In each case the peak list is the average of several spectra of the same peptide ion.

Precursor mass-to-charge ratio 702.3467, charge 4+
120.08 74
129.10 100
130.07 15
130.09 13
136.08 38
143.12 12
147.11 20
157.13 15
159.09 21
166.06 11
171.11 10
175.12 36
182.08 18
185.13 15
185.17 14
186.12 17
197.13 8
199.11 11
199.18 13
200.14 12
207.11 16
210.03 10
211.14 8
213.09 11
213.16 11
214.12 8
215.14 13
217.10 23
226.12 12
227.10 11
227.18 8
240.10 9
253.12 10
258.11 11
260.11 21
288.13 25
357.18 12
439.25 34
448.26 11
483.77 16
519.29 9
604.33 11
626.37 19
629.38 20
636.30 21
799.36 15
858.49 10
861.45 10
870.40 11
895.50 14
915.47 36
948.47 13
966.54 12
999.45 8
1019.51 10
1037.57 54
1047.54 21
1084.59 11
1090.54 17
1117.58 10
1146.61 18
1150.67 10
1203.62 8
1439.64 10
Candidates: {"AKKPDN(+0.98)WEIVGKPQSQEAYGC(+57.02)MLR": 0.90}
PTMs: deamidation on N6 and carbamidomethylation on C21; Formula: C122H192N34O38S2; Intensity explained: 15%; From protein: Glutamate/aspartate import solute-binding protein (gltI, P37902); Stretches of unproven order: A1-K2, K3-K12, P13-Q16, G20-L23
Marked peaks: 136.08 is imm. Y, 175.12 is y1, 159.09 is imm. W, 636.30 is y5, 799.36 is y6, 200.14 is b2, 870.40 is y7, 1439.64 is y12, 999.45 is y8

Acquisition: organism=Escherichia coli. MS2 fragmentation method: HCD.